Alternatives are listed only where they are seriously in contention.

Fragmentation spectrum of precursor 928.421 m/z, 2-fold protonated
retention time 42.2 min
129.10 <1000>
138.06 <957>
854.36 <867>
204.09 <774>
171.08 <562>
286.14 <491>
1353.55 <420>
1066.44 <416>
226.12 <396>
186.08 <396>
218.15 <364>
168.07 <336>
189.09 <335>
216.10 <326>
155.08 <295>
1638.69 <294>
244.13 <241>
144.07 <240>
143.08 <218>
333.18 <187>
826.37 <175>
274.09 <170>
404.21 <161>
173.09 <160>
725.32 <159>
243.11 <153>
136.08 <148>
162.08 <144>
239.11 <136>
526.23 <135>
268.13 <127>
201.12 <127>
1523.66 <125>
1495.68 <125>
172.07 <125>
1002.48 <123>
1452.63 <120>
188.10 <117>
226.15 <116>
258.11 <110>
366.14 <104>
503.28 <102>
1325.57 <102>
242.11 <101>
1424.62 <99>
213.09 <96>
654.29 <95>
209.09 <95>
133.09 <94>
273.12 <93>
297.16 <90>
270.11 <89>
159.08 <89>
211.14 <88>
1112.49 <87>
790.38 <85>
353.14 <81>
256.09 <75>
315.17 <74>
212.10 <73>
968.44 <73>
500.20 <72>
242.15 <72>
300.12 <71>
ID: (-17.03)-QREEQAEPDGTEVADKA (prob. 99%)
Modifications: cyclisation to pyroglutamate on the N-terminus | Molecular formula: C75H118N22O33 | Explained intensity: 34% | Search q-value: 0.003 | Measured neutral mass: 1854.827 Da | Stretches of unproven order: Q1-E4, P8-D9, G10-E12, K16-A17
Identified fragments:
mz,ion
218.15,y2 +KA
333.18,y3 +D
404.21,y4 +A
503.28,y5 +V
790.38,y8 +GTE
1002.48,y10 +PD
526.23,b4
654.29,b5 +Q
725.32,b6 +A
854.36,b7 +E
1066.44,b9 +PD
1353.55,b12 +GTE
1452.63,b13 +V
1523.66,b14 +A
1638.69,b15 +D
201.12,y2-NH3
315.17,y3-H2O
826.37,a7
1424.62,a13
270.11,int(PDG)
286.14,int(VAD)
500.20,int(PDGTE)

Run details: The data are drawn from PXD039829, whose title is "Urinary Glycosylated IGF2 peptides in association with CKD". The origin of the sample is Homo sapiens. Urine from two healthy volunteers and eight chronic kidney disease patients was analysed by CE-MS/MS to identify naturally occurring O-linked glycopeptides, mainly from IGF2. The design is a small discovery set, with associations tested in a separate large urinary peptide database. Recorded for this sample: material: urine; method: CE-MS/MS, Orbitrap Velos, positive mode, HCD. The analysis was done without digesting the sample with a protease.